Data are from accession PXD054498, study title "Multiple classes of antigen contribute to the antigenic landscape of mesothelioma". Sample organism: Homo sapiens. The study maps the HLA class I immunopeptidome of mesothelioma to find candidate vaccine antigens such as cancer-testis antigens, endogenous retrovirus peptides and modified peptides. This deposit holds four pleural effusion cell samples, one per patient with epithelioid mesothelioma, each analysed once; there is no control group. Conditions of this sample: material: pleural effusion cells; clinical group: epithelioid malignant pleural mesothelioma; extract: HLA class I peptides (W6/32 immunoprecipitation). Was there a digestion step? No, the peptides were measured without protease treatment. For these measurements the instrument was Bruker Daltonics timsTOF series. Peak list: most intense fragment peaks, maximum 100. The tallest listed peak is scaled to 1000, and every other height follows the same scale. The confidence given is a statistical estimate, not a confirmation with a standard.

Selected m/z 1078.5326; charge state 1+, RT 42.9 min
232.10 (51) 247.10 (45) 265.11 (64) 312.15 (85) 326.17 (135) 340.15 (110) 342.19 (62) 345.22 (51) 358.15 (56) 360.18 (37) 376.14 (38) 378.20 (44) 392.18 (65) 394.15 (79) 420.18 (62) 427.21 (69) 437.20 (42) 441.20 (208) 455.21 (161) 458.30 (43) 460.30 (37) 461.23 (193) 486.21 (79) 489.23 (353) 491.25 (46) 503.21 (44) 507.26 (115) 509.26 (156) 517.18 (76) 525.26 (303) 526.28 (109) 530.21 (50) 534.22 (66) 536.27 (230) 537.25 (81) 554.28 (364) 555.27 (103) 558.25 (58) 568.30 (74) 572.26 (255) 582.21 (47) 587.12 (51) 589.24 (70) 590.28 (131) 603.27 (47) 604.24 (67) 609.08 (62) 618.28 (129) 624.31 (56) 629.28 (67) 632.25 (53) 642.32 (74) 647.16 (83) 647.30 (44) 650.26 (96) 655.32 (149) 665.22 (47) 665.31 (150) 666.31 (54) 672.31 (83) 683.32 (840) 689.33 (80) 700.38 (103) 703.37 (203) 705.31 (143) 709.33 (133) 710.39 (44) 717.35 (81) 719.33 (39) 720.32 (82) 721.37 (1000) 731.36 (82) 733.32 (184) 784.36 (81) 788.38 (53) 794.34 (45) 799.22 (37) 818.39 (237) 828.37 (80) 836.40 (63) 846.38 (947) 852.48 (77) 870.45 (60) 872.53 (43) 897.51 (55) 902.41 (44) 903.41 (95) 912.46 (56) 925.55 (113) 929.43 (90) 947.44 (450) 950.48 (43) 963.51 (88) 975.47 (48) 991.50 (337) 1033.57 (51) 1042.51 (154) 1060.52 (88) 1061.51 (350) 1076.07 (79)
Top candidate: ELDPVEYTL (almost certain, 99%)
Modifications: none | Precursor error: +2.1 ppm | Cleavages seen: 7 of 8 | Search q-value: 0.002 | Source protein: Ribonuclease P protein subunit p20 (POP7, O75817) | Taxon: Homo sapiens | Neutral mass: 1077.525 Da
Fragment matches:
265.11: int YT
312.15: int DPV
326.17: int LDP
358.15: b3
376.14: int EYT-H2O
378.20: y3-H2O
392.18: int VEY
394.15: int EYT
437.20: b4-H2O
441.20: int DPVE
455.21: b4
489.23: int PVEY
525.26: y4
526.28: a5
536.27: b5-H2O
554.28: b5
555.27: b5 isotope
590.28: int PVEYT
624.31: y5
665.31: b6-H2O
666.31: b6-H2O isotope
683.32: b6
703.37: y6-H2O
721.37: y6
818.39: y7-H2O
828.37: b7-H2O
836.40: y7
846.38: b7
929.43: b8-H2O
947.44: b8
1060.52: prec-H2O
1061.51: prec-NH3